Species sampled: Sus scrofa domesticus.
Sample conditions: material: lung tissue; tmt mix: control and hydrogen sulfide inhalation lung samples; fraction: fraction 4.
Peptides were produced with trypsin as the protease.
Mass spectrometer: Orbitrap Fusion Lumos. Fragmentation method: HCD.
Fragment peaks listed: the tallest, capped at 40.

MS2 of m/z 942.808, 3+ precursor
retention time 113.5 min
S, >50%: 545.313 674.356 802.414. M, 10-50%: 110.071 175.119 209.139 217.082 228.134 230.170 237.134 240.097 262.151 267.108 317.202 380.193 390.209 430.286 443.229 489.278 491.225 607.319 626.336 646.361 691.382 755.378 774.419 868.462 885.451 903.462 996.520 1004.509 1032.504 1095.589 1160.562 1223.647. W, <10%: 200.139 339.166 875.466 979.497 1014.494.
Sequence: [+229.1629]-SLDEQTEQSENLQVQLEHVQSR
Est. probability: 0.99
Mods: a TMT 6/10/11-plex tag on the N-terminus | Molecular formula: C114[13C]4H193N34[15N]O45 | Bond coverage: 18 of 21 | Neutral mass: 2825.402 Da | Stretches of unproven order: S9-L12
Peak annotations: 110.071 [imm. H] | 175.119 [y1] | 200.139 [NL-CO internal] | 209.139 [HV-CO internal] | 217.082 [SE internal] | 228.134 [NL internal] | 230.170 [tag ion] | 237.134 [HV internal] | 262.151 [y2] | 267.108 [EH internal] | 317.202 [b1] | 380.193 [LEH internal] | 390.209 [y3] | 430.286 [b2] | 489.278 [y4] | 545.313 [b3] | 626.336 [y5] | 646.361 [a4] | 674.356 [b4] | 755.378 [y6] | 774.419 [a5] | 802.414 [b5] | 868.462 [y7] | 875.466 [a6] | 885.451 [b6-H2O] | 903.462 [b6] | 979.497 [y8-NH3] | 996.520 [y8] | 1004.509 [a7] | 1014.494 [b7-H2O] | 1032.504 [b7] | 1095.589 [y9] | 1160.562 [b8] | 1223.647 [y10]